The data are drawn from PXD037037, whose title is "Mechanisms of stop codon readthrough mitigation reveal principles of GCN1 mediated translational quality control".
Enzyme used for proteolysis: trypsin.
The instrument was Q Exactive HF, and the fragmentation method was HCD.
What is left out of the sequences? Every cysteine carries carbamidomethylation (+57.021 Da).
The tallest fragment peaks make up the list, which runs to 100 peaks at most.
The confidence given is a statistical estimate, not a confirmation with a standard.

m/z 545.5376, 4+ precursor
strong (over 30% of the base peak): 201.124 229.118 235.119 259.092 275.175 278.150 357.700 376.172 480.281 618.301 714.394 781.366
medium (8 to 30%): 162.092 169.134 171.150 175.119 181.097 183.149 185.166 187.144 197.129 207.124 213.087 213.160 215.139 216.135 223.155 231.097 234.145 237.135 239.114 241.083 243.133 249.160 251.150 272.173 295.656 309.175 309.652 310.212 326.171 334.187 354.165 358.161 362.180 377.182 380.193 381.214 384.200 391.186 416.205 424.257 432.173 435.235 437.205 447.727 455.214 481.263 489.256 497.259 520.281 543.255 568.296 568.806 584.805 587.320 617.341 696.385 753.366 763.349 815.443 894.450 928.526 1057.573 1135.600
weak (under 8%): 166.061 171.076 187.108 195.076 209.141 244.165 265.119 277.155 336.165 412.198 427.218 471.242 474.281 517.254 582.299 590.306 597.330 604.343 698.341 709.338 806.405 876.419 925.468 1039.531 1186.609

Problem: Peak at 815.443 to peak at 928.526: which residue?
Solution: Observed 113.083, residue mass 113.084, matched to leucine or isoleucine (L/I).

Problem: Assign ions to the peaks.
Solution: 234.145 [y2 +SK] | 381.214 [y3 +F] | 480.281 [y4 +V] | 617.341 [y5 +H] | 309.175 [y5(2+)] | 714.394 [y6 +P] | 357.700 [y6(2+)] | 815.443 [y7 +T] | 928.526 [y8 +L] | 1057.573 [y9 +E] | 1186.609 [y10 +E] | 1039.531 [y17(2+)] | 239.114 [b2 +TH] | 376.172 [b3 +H] | 489.256 [b4 +L] | 618.301 [b5 +E] | 309.652 [b5(2+)] | 781.366 [b6 +Y] | 391.186 [b6(2+)] | 894.450 [b7 +L] | 447.727 [b7(2+)] | 497.259 [b8(2+) +V] | 216.135 [y2-H2O] | 696.385 [y6-H2O] | 520.281 [y9-H2O(2+)] | 584.805 [y10-H2O(2+)] | 358.161 [b3-H2O] | 471.242 [b4-H2O] | 763.349 [b6-H2O] | 590.306 [a5] | 753.366 [a6] | 185.166 [int(LV-CO)] | 187.144 [int(LT-CO)] | 197.129 [int(LT-H2O)] | 201.124 [int(VE-CO)] | 207.124 [int(PH-CO)] | 209.141 [int(HV-CO)] | 213.160 [int(LV)] | 215.139 [int(LT)] | 223.155 [int(HL-CO)] | 229.118 [int(VE)] | 231.097 [int(EE-CO)] | 235.119 [int(PH)] | 237.135 [int(HV)] | 241.083 [int(EE-H2O)] | 243.133 [int(LE)] | 249.160 [int(YL-CO)] | 251.150 [int(HL)] | 259.092 [int(EE)] | 277.155 [int(YL)] | 334.187 [int(PHV)] | 336.165 [int(TPH)] | 362.180 [int(HLE-H2O)] | 380.193 [int(HLE)] | 435.235 [int(TPHV)] | 517.254 [int(HHLE)] | 543.255 [int(HLEY)]

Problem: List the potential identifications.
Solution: {"THHLEYLVEELTPHVFSK": "firm, 99%"}

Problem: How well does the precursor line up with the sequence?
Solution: The expected m/z is 545.5350, making the error +4.7 ppm.